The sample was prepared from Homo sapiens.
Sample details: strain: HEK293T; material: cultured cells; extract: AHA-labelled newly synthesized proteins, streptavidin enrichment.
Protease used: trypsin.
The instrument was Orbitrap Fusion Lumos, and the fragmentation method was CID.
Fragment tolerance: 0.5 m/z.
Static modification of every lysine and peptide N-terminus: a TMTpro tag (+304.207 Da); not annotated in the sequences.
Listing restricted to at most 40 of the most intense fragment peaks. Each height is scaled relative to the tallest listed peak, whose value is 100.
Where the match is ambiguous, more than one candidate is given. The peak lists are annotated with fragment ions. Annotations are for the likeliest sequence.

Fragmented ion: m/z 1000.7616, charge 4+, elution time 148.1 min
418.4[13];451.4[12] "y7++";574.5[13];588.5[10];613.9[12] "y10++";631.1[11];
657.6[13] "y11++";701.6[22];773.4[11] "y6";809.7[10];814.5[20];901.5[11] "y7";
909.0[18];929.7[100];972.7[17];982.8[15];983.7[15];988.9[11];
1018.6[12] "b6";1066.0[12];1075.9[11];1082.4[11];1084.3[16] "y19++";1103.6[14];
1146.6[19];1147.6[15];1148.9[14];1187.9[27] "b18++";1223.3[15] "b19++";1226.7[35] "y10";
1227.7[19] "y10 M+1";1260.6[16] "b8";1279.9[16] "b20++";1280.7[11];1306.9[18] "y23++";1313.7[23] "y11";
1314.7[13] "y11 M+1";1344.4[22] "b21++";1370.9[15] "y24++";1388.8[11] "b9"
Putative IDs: {"TLQELEELQNDSEAIDQLALESPEVQDLQLER": "probable"}
Modifications: only the fixed ones
Elemental formula: C164[13C]7H280N42[15N]2O65
Calculated mass: 3999.0133 Da
Precursor mass error: +1.0 ppm
Matched intensity: 45%
Cleavages seen: 11 of 31
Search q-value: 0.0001
Protein's organism: Homo sapiens
Observed mass: 3999.017 Da
Order taken from the database: T1-E6, E7-L8, N10-E13, A14-L18, P23-V25, D27-R32